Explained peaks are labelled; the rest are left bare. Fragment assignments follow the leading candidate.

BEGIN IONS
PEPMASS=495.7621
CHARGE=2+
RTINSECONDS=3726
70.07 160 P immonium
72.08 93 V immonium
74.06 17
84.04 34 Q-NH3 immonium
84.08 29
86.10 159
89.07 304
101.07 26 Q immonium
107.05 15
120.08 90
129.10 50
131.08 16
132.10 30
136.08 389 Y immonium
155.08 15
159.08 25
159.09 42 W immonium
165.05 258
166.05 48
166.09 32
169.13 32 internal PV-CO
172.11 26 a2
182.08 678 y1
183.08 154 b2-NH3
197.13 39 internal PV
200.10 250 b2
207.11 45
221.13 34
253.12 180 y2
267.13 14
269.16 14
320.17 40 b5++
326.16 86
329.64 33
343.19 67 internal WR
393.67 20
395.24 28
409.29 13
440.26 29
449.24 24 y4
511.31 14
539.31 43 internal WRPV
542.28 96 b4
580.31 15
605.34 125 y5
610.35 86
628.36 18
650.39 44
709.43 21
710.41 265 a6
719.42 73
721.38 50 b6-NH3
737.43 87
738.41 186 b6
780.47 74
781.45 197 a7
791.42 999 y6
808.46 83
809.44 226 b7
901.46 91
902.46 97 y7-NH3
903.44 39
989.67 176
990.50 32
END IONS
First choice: AQWRPVAY
Match confidence: very strong
Mods: none
Molecular formula: C47H67N13O11
Precursor error: +1.4 ppm
Source protein: Glycosylated lysosomal membrane protein (GLMP, Q8WWB7)
Position in protein: 280-287
Neutral mass: 989.510 Da
Residues the ladder does not order: A1-Q2

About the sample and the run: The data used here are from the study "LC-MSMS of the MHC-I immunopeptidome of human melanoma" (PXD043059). Species of origin: Homo sapiens. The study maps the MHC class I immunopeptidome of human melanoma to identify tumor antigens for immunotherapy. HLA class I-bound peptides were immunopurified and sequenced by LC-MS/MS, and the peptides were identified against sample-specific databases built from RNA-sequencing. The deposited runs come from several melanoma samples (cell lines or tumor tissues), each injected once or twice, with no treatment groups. Sample conditions: extract: MHC class I immunoprecipitated peptides. Digestion enzyme: none used. The data come from orbitrap.